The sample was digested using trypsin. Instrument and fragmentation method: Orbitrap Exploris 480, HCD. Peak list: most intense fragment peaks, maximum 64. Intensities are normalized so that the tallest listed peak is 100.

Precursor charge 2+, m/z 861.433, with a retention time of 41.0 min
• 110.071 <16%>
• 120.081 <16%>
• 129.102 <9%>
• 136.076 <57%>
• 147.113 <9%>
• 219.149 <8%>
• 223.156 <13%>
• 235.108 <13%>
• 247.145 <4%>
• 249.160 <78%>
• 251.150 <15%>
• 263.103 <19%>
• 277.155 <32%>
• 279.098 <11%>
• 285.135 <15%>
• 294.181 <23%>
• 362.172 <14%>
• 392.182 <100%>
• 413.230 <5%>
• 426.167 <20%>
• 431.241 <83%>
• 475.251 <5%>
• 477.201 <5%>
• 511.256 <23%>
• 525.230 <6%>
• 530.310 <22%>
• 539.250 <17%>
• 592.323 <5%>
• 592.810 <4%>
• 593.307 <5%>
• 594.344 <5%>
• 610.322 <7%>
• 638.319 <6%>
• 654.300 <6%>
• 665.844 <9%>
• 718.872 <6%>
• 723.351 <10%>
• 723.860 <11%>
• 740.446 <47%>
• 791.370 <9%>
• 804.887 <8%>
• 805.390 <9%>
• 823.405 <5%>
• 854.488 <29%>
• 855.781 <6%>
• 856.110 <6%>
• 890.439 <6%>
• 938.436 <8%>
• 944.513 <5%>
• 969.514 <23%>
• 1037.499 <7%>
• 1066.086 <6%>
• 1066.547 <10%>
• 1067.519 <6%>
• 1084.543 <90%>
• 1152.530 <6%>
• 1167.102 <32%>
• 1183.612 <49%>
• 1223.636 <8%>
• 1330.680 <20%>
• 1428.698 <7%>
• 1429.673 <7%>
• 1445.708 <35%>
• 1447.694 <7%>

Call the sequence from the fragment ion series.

Precursor at m/z 861.433 and 2+, hence neutral mass 1720.851 Da.

y-ion ladder, read starting at the C-terminus, from H2O plus a proton (19.018):
y1 147.113: +128.095 = K
y2 294.181: +147.068 = F
y3 431.241: +137.060 = H
y4 530.310: +99.069 = V
y6 740.446: +210.136 = a gap (could be L/I + P, in either order)
y7 854.488: +114.042 = N
y8 969.514: +115.026 = D
y9 1084.543: +115.029 = D
y10 1183.612: +99.069 = V
y11 1330.680: +147.068 = F
y12 1445.708: +115.028 = D
From: last y ion; to: whole peptide (MH+); difference: 276.15 = a gap (could be L/I + Y, in either order)

Reading the b ions from the N-terminus, with a proton (1.007) as the start:
b2 277.155: +276.148 = a gap (could be L/I + Y, in either order)
b3 392.182: +115.027 = D
b4 539.250: +147.068 = F
b5 638.319: +99.069 = V

Sequence with mass gaps: [276.148]DFVDDN[210.136]VHFK.

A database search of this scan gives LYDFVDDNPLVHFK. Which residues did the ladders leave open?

276.148 = LY (calculated 276.147)
210.136 = PL (calculated 210.137)
Total: 1720.846 Da calculated, 1720.851 Da from the precursor.

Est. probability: 0.99
Peaks accounted for: [(110.071, "imm. H"), (120.081, "imm. F"), (129.102, "y1-H2O"), (136.076, "imm. Y"), (147.113, "y1"), (219.149, "internal-FV-CO"), (235.108, "internal-DF-CO"), (247.145, "internal-FV"), (249.160, "a2"), (263.103, "internal-DF"), (277.155, "b2"), (279.098, "internal-YD"), (285.135, "internal-HF"), (294.181, "y2"), (362.172, "internal-DFV"), (392.182, "b3"), (413.230, "y3-H2O"), (426.167, "internal-YDF"), (431.241, "y3"), (477.201, "internal-DFVD"), (511.256, "a4"), (530.310, "y4"), (539.250, "b4"), (594.344, "internal-PLVHF"), (610.322, "a5"), (638.319, "b5"), (665.844, "y11^2"), (723.351, "y12^2"), (740.446, "y6"), (804.887, "y13^2"), (805.390, "y13^2 13C"), (854.488, "y7"), (969.514, "y8"), (1067.519, "y9-NH3"), (1084.543, "y9"), (1183.612, "y10"), (1330.680, "y11"), (1445.708, "y12")]